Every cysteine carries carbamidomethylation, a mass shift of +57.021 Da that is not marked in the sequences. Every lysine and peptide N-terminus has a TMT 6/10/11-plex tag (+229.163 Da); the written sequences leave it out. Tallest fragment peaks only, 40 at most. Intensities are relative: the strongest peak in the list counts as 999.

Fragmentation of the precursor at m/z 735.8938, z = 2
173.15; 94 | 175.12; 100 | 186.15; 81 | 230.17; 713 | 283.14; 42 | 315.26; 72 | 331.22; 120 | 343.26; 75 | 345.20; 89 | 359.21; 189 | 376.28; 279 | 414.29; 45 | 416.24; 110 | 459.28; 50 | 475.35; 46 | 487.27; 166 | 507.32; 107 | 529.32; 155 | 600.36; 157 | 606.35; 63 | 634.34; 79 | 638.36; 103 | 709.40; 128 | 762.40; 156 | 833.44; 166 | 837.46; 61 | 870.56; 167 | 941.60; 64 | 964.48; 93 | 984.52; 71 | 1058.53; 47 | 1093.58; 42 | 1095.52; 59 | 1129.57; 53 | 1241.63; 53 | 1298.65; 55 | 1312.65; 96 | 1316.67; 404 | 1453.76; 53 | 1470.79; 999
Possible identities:
1) EQFQAMMK, high, 99%
Formula: C59[13C]8H109N13[15N]2O17S2
Calculated monoisotopic mass: 1469.7776 Da
Mass error: -3.1 ppm
Share of listed intensity explained: 63%
Bonds covered: 7 of 7
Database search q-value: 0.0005
Protein: peptidylprolyl isomerase (H16_A1514, Q0KBH5)
Position in protein: 248-255
Precursor neutral mass: 1469.773 Da
Stretches of unproven order: none
Ion assignments: y1 at 376.28; y2 at 507.32; y3 at 638.36; y4 at 709.40; y5 at 837.46; y6 at 984.52; b1 at 359.21; b2 at 487.27; b3 at 634.34; b4 at 762.40; b5 at 833.44; b6 at 964.48; b7 at 1095.52; a1 at 331.22; a2 at 459.28; a3 at 606.35; parent at 1470.79; cleaved tag at 230.17

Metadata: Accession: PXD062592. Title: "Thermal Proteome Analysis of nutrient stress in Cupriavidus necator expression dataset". Organism(s): Cupriavidus necator H16. Conditions of this sample: strain: H16; material: cells. Proteins were cut into peptides with trypsin. Data acquired on Q Exactive. Processing: isotope clusters collapsed and converted to charge 1; other peaks left as measured.